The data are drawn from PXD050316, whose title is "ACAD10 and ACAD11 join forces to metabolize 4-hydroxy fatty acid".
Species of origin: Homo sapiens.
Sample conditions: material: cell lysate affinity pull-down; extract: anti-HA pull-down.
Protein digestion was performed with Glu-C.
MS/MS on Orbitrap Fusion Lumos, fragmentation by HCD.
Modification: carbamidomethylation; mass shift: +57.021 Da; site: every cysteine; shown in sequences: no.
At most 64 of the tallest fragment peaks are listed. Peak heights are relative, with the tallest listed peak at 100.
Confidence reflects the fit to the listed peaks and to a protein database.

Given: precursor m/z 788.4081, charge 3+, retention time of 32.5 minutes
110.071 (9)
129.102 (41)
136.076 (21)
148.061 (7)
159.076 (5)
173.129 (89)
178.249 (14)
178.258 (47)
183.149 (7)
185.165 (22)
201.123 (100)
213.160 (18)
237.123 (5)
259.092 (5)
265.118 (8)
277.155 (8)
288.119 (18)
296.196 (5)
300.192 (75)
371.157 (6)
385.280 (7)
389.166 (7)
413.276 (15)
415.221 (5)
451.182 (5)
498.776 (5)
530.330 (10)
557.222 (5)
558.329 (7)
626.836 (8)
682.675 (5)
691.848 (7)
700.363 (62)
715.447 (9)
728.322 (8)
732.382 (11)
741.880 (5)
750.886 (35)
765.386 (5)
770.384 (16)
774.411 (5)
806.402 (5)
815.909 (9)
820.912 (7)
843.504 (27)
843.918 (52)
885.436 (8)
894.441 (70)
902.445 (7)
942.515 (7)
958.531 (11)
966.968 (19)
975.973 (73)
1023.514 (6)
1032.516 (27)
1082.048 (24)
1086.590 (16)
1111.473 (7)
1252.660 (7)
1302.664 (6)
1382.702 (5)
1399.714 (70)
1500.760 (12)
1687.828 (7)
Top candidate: TVVLYTGETPSEQDQGKRIIE (99%)
Modified residues: none
Molecular formula: C102H167N27O37
Mass error: +0.4 ppm
Intensity explained: 79%
Backbone bonds with an ion: 14 of 20
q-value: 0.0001
From protein: Large ribosomal subunit protein bL32m (MRPL32, Q9BYC8)
Position in protein: 156-176
Organism: Homo sapiens
Assignments:
ion	m/z
immonium Y	136.076
y1	148.061
int(TG)	159.076
a2	173.129
int(VL-CO)	185.165
b2	201.123
int(VL)	213.160
int(YT-CO)	237.123
int(YT)	265.118
int(LY)	277.155
int(TGE)	288.119
b3	300.192
a4	385.280
int(TGET)	389.166
b4	413.276
int(YTGE)	451.182
y4	530.330
int(PSEQD)	557.222
b5-H2O	558.329
y12-NH3^2	691.848
y12^2	700.363
y6	715.447
y13-H2O^2	741.880
y13^2	750.886
y14-H2O^2	806.402
y7	843.504
y15^2	843.918
y16-H2O^2	885.436
y16^2	894.441
y8	958.531
y17-H2O^2	966.968
y17^2	975.973
y18-H2O^2	1023.514
y18^2	1032.516
y19^2	1082.048
y9	1086.590
y11	1302.664
y12-NH3	1382.702
y12	1399.714
y13	1500.760